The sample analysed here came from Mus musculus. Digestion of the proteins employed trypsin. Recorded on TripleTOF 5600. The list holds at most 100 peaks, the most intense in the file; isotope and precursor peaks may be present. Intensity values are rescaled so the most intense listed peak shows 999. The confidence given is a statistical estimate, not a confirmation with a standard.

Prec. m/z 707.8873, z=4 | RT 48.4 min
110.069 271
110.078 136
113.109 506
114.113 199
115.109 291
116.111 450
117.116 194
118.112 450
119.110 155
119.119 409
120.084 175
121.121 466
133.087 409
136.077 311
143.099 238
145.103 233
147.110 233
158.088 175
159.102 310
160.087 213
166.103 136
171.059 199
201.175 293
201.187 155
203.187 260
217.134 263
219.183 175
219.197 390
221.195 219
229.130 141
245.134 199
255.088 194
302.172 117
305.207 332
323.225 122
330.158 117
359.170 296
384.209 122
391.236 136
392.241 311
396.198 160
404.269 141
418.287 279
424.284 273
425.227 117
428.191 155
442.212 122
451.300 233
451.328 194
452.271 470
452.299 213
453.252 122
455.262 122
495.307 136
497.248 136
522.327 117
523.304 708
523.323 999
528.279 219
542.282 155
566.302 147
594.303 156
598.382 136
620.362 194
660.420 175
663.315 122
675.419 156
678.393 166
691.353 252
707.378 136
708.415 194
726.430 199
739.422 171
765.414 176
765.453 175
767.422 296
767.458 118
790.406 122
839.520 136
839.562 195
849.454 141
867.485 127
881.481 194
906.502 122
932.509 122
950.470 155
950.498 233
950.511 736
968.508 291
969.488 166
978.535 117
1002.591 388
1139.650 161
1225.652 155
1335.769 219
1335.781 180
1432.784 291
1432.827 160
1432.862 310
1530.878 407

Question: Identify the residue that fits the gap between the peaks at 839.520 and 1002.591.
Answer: The peaks are 163.071 apart, matching tyrosine (Y) with residue mass 163.063.

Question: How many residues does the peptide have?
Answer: 19 residues.

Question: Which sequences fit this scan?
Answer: [+304.2054]-FAPFNSVMTPPPVHYLQFK[+304.2054], probability 99%

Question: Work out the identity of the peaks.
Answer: 523.323 is b2, 113.109 is reporter, 452.271 is b1, 121.121 is reporter, 116.111 is reporter, 118.112 is reporter, 119.119 is reporter, 1002.591 is y5, 136.077 is imm Y, 115.109 is reporter, 968.508 is b6, 424.284 is a1, 110.069 is imm H, 950.498 is b6-H2O, 1335.769 is y8, 726.430 is y3, 114.113 is reporter, 620.362 is b3, 117.116 is reporter, 881.481 is b5, 765.453 is y10++, 1139.650 is y6, 1432.827 is y9, 119.110 is reporter, 598.382 is y2, 839.520 is y4

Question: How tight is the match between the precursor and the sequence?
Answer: Taking 707.8909 as the calculated m/z, the error equals -5.1 ppm.